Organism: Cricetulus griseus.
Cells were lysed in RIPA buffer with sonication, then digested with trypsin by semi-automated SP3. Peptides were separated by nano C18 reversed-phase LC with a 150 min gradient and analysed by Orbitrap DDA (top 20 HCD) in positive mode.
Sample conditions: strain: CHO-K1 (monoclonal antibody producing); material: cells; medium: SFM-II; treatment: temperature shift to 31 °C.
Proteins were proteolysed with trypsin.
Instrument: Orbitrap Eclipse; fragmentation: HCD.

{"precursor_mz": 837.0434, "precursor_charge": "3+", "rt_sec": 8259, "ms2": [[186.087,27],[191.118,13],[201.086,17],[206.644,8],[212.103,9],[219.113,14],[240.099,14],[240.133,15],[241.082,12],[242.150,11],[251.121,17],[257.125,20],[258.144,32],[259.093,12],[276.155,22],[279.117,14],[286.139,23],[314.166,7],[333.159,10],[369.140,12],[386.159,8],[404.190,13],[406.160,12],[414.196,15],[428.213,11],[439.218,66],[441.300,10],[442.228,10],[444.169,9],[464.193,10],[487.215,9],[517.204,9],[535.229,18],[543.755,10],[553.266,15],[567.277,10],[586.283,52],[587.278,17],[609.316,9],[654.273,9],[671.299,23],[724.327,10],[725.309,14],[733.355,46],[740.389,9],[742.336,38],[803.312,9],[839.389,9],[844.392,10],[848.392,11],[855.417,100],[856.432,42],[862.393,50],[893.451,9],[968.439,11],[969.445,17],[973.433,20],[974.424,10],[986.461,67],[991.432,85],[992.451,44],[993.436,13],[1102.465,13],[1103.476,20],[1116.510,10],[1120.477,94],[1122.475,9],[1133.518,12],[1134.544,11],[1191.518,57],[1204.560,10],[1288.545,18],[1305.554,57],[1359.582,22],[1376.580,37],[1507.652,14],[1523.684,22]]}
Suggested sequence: DGLQQEALMFANAEEEFFYEK [99%]
Mods: none; Formula: C113H161N25O38S; Monoisotopic mass: 2508.1155 Da; Precursor mass error: -2.8 ppm; Share of listed intensity explained: 77%; Backbone bonds with an ion: 16 of 20; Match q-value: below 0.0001; Source protein: BRCA2 and CDKN1A-interacting protein (Bccip, G3IGN7); Species: Cricetulus griseus; Measured neutral mass: 2508.108 Da
Identified fragments:
internal-AN	186.09
internal-FA-28	191.12
internal-EA	201.09
internal-FA	219.11
internal-EE-18	241.08
internal-LQ	242.15
internal-MF-28	251.12
internal-QQ	257.13
a3	258.14
internal-EE	259.09
y2	276.16
internal-MF	279.12
b3	286.14
internal-FANA	404.19
internal-EEF	406.16
b4	414.20
y3	439.22
internal-QEAL	442.23
internal-NAEE	444.17
internal-MFAN	464.19
y7-18^2+	487.22
y4	586.28
b6-17	654.27
b6	671.30
b7-18	724.33
b7-17	725.31
y5	733.36
b7	742.34
y6-18	844.39
b8	855.42
y6	862.39
b9-18	968.44
b9-17	969.45
y7-18	973.43
y7-17	974.42
b9	986.46
y7	991.43
y8-18	1102.47
b10-17	1116.51
y8	1120.48
b10	1133.52
y9	1191.52
b11	1204.56
y10-17	1288.55
y10	1305.55
y11-17	1359.58
y11	1376.58
y12	1523.68